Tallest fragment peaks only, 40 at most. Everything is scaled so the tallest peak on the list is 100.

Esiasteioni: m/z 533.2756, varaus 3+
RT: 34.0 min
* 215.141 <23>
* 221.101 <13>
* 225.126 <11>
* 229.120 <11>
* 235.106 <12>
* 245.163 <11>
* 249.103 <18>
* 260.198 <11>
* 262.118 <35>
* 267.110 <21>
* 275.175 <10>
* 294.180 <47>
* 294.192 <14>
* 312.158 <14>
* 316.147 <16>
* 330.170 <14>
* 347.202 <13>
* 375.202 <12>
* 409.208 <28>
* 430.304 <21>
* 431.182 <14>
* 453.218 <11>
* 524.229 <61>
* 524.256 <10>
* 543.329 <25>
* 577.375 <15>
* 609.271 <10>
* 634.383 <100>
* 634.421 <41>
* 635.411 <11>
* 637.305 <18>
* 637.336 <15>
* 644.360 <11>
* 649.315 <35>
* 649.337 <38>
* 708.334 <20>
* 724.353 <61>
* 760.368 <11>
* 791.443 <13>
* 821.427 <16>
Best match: EHVWGVLQPVYDR
Certainty: confident
Molecular formula: C74H108N20O20; Calculated mass: 1596.8049 Da; Mass error: +0.1 ppm; Bond coverage: 6 of 12; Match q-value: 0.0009; From protein: Mitochondrial coenzyme A diphosphatase NUDT8 (Nudt8, Q9CR24); Location: 97-109; Observed mass: 1596.805 Da; Residues whose order the peaks leave open: E1-H2, V3-G5, P9-V10, Y11-R13
Ions assigned:
* 215.141 <23> "?"
* 221.101 <13> "?"
* 225.126 <11> "?"
* 229.120 <11> "?"
* 235.106 <12> "?"
* 245.163 <11> "?"
* 249.103 <18> "b(2)-H2O"
* 260.198 <11> "?"
* 262.118 <35> "?"
* 267.110 <21> "b(2)"
* 275.175 <10> "?"
* 294.180 <47> "?"
* 294.192 <14> "?"
* 312.158 <14> "?"
* 316.147 <16> "?"
* 330.170 <14> "?"
* 347.202 <13> "?"
* 375.202 <12> "?"
* 409.208 <28> "?"
* 430.304 <21> "?"
* 431.182 <14> "?"
* 453.218 <11> "y(3)"
* 524.229 <61> "?"
* 524.256 <10> "?"
* 543.329 <25> "?"
* 577.375 <15> "?"
* 609.271 <10> "b(5)"
* 634.383 <100> "?"
* 634.421 <41> "?"
* 635.411 <11> "?"
* 637.305 <18> "?"
* 637.336 <15> "?"
* 644.360 <11> "?"
* 649.315 <35> "?"
* 649.337 <38> "y(5)"
* 708.334 <20> "b(6)"
* 724.353 <61> "?"
* 760.368 <11> "y(6)-NH3"
* 791.443 <13> "?"
* 821.427 <16> "b(7)"

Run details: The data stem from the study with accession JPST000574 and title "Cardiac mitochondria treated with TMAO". Biological source: Mus musculus. Conditions of this sample: run type: fraction series; material: cardiac mitochondria; extract: SDS-PAGE in-gel tryptic digest. The protease here was trypsin. The instrument in this experiment was TripleTOF 5600.